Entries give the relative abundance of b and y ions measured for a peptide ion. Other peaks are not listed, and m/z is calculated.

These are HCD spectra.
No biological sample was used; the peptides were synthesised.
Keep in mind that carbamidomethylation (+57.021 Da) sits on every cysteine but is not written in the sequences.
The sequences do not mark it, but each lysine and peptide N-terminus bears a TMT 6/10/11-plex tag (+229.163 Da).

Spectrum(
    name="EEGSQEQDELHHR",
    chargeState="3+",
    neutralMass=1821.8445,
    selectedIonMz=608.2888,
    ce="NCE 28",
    mz=[175.1190,225.1220,312.1779,346.1854,449.2368,467.7281,532.2494,545.2769,562.3209,596.2787,632.3089,691.3634,756.3442,760.3675,806.3904,824.8737,889.4100,934.4490,1132.4956],
    intensity=[552,379,1000,310,483,207,207,276,310,276,689,207,689,689,724,483,517,241,241],
    annotation=["y1","y3^2","y2","y5^2","y3","y7^2","y8^2","b3","y4","y9^2","b4","y5","b11^2","b5","y6","b12^2","b6","y7","b8"]
)

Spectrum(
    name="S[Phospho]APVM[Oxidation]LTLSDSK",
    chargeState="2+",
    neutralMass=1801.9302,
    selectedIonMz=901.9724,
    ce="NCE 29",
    mz=[376.2757,397.1686,463.3078,468.2057,578.3347,664.3268,665.3668,668.3732,778.4508,811.3622,879.4985,924.4464,992.5825,1139.6179,1335.7391,1340.6371,1406.7762],
    intensity=[290,510,1000,190,140,110,280,30,190,30,260,30,140,50,120,40,50],
    annotation=["y1","b1","y2","b2","y3","b4","y4","y10^2","y5","b5","y6","b6","y7","y8","y10","b10","y11"]
)

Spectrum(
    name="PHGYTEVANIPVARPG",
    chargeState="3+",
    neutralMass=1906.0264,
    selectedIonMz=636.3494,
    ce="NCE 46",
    mz=[173.0921,232.6446,261.1553,329.1932,342.6870,393.2108,400.2303,457.7321,464.2819,499.2987,507.2663,521.3033,596.3515,684.3667,709.4355,785.4144,823.4785,894.5156,914.4570,1013.5254],
    intensity=[440,270,400,160,230,170,200,490,330,220,40,500,1000,250,80,140,110,80,310,30],
    annotation=["y2","b2^2","b3^2","y3","b4^2","b5^2","y4","b6^2","b2","y5","b7^2","b3","y6","b4","y7","b5","y8","y9","b6","b7"]
)

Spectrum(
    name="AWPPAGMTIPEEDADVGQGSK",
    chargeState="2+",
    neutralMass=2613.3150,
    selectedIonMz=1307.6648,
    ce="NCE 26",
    mz=[301.2073,376.2757,463.3078,487.2866,520.3292,584.3394,705.4092,752.4293,804.4777,809.4507,919.5046,940.4912,990.5417,1041.5389,1064.5251,1105.5687,1154.6229,1157.5648,1234.6113,1380.7184,1460.7067,1509.7609,1573.7906,1624.7878,1674.8384,1810.8519,1909.9203],
    intensity=[70,20,10,400,50,40,80,60,180,20,30,40,150,70,1000,50,410,240,30,30,480,30,40,100,50,90,30],
    annotation=["b1","y1","y2","b2","y3","b3","y5","b5","y6","b6","y7","b7","y8","b8","y19^2","y9","b9","y20^2","y10","b11","y12","b12","y13","b13","y14","b15","b16"]
)

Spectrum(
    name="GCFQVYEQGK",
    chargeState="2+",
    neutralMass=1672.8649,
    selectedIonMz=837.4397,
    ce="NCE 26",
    mz=[287.1917,376.2757,433.2972,447.2223,561.3558,594.2907,690.3984,722.3493,821.4177,853.4617,952.5301,984.4811,1080.5887,1113.5237,1241.5823,1387.6877],
    intensity=[120,160,380,180,560,110,190,350,1000,980,400,180,390,620,200,120],
    annotation=["b1","y1","y2","b2","y3","b3","y4","b4","b5","y5","y6","b6","y7","b7","b8","y9"]
)

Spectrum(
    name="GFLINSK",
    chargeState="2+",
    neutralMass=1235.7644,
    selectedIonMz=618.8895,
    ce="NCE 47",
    mz=[287.1917,376.2757,434.2601,463.3078,547.3442,577.3507,660.4282,690.4348,774.4711,803.5188],
    intensity=[720,190,1000,180,500,180,100,60,60,20],
    annotation=["b1","y1","b2","y2","b3","y3","b4","y4","b5","y5"]
)

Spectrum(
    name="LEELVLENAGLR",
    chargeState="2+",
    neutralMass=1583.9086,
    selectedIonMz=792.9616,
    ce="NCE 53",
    mz=[175.1190,288.2030,343.2543,345.2245,416.2616,472.2969,530.3045,601.3395,659.3471,714.4235,772.4312,813.4919,871.4996,926.5760,984.5837],
    intensity=[630,60,430,80,110,560,140,1000,20,520,20,200,10,20,20],
    annotation=["y1","y2","b1","y3","y4","b2","y5","b3","y6","b4","y7","b5","y8","b6","y9"]
)

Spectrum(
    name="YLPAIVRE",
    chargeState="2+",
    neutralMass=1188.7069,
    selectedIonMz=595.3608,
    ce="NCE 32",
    mz=[148.0604,304.1616,342.7056,393.2336,403.2299,506.3176,516.3140,521.8342,603.3704,674.4075,684.4039,787.4915,797.4880,886.5599],
    intensity=[50,100,20,860,60,910,30,1000,20,570,820,540,350,170],
    annotation=["y1","y2","y6^2","b1","y3","b2","y4","b7^2","b3","b4","y6","b5","y7","b6"]
)

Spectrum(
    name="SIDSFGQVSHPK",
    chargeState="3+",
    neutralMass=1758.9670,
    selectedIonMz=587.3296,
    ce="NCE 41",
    mz=[237.1679,305.6974,317.2022,376.2757,430.2863,473.3285,545.3132,610.3874,632.3453,697.4194,779.4137,796.4879,836.4351,964.4937,1063.5621,1150.5941],
    intensity=[20,30,80,210,40,1000,250,70,300,50,130,20,170,230,30,30],
    annotation=["y2^2","y3^2","b1","y1","b2","y2","b3","y3","b4","y4","b5","y5","b6","b7","b8","b9"]
)

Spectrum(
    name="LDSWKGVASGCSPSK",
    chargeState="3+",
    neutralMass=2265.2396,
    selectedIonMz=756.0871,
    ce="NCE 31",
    mz=[280.6839,324.1999,343.2543,376.2757,458.2812,463.3078,544.8289,560.3605,573.3396,622.8738,647.3926,658.3923,701.9084,730.4191,731.3926,768.4344,807.4232,810.4344,853.9504,861.4741,864.4446,904.9901,945.9929,951.4767,962.5036,1022.5138,1121.5823,1145.6719,1178.6036,1244.7404,1315.7775],
    intensity=[60,30,230,150,710,80,350,770,220,1000,340,720,470,390,110,290,140,540,680,170,380,950,100,540,490,520,60,40,290,50,50],
    annotation=["y3^2","y4^2","b1","y1","b2","y2","b5^2","y3","b6^2","b7^2","y4","b8^2","b9^2","b10^2","b4","y11^2","y5","b11^2","b12^2","y12^2","y6","y13^2","b14^2","y7","y14^2","y8","y9","b6","y10","b7","b8"]
)